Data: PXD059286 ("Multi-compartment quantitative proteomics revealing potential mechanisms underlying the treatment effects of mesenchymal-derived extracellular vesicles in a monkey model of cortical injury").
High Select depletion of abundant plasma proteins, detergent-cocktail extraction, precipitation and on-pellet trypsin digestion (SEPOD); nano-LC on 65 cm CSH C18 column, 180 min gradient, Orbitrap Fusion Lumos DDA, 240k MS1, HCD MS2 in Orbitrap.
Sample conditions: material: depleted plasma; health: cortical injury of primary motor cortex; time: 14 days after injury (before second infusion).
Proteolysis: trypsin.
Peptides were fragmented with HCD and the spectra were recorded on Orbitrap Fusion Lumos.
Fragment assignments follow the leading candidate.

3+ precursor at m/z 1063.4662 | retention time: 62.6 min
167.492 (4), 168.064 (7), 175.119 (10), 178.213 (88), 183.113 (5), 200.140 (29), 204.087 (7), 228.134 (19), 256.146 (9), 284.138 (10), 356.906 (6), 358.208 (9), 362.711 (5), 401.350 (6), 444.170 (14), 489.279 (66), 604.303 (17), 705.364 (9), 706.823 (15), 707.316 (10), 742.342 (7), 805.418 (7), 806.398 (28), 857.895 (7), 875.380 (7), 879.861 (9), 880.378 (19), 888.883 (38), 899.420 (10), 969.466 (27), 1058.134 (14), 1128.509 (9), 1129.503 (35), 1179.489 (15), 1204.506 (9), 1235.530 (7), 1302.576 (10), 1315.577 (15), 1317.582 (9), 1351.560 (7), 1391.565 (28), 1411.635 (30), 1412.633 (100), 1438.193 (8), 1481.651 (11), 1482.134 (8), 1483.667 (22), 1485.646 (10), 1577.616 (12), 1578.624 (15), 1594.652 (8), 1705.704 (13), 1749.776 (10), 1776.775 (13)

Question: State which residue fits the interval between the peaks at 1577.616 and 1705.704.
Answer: The gap equals 128.088 and corresponds to lysine (K), which has a residue mass of 128.095.

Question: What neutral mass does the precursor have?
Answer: Neutral mass = 3 × (m/z − 1.00728) = 3187.377 Da.

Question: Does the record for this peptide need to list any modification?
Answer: Yes, modified as follows: carbamidomethylation on C7, carbamidomethylation on C18 and deamidation on N22.

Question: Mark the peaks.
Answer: 175.119 is y1+ | 489.279 is y4+ | 604.303 is y5+ | 705.364 is y6+ | 806.398 is y7+ | 969.466 is y8+ | 1129.503 is y9+ | 1315.577 is y10+ | 1412.633 is y11+ | 706.823 is y11++ | 1483.667 is y12+ | 742.342 is y12++ | 899.420 is y15++ | 228.134 is b2+ | 1179.489 is b9+ | 1391.565 is b11+ | 1577.616 is b13+ | 1705.704 is b14+ | 1776.775 is b15+ | 888.883 is b15++ | 880.378 is b15-NH3++ | 200.140 is a2+ | 256.146 is PW-CO internal | 284.138 is PW internal | 444.170 is PWC(cam) internal | 1578.624 is b13+ isotope

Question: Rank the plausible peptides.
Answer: NLDENYC(cam)RNPDGEKAPWC(cam)YTTN(deam)SQVR (confidence 98%)

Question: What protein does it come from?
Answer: Plasminogen (PLG, P12545), residues 318 to 343.